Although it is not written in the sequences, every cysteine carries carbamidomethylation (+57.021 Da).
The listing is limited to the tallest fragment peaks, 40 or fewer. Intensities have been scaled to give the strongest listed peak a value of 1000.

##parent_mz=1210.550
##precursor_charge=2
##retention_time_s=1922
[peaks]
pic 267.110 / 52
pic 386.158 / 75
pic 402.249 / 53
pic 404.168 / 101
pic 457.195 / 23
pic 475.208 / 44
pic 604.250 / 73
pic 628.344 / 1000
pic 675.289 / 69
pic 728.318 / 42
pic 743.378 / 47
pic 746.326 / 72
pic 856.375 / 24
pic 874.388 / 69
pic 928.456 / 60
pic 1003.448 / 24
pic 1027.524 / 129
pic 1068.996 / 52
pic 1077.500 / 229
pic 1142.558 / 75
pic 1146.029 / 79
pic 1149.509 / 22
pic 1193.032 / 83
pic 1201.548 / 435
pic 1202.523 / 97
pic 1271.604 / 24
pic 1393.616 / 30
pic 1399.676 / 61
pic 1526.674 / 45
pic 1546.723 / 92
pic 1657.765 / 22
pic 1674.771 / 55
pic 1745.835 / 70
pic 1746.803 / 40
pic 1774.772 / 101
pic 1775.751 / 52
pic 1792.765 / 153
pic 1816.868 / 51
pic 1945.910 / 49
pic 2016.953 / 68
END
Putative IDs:
- EHHAEAAQFQEDVNADPEVQR - confident
Modifications: none | Monoisotopic mass: 2419.0789 Da | Share of listed intensity explained: 93% | Protein: tRNA-splicing endonuclease subunit Sen54 (TSEN54, Q7Z6J9) | Residues: 354-374 | Organism: Homo sapiens | Observed mass: 2419.085 Da | Order not shown by the fragments: N14-A15, P17-E18, V19-R21
Assigned peaks:
y_3	402.249
y_5	628.344
y_6	743.378
y_8	928.456
y_9	1027.524
y_10	1142.558
y_11	1271.604
y_12	1399.676
y_13	1546.723
y_14	1674.771
y_15	1745.835
y_16	1816.868
y_17	1945.910
y_18	2016.953
y_19^2	1077.500
y_20^2	1146.029
b_2	267.110
b_3	404.168
b_4	475.208
b_5	604.250
b_6	675.289
b_7	746.326
b_8	874.388
b_10	1149.509
b_16	1792.765
y_14-NH3	1657.765
y_19-NH3^2	1068.996
b_3-H2O	386.158
b_4-H2O	457.195
b_7-H2O	728.318
b_8-H2O	856.375
b_9-H2O	1003.448
b_16-H2O	1774.772
b_16-NH3	1775.751
p-H2O^2	1201.548

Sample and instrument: organism=Homo sapiens. Peptides were produced with trypsin as the protease. Ion dissociation was performed by HCD.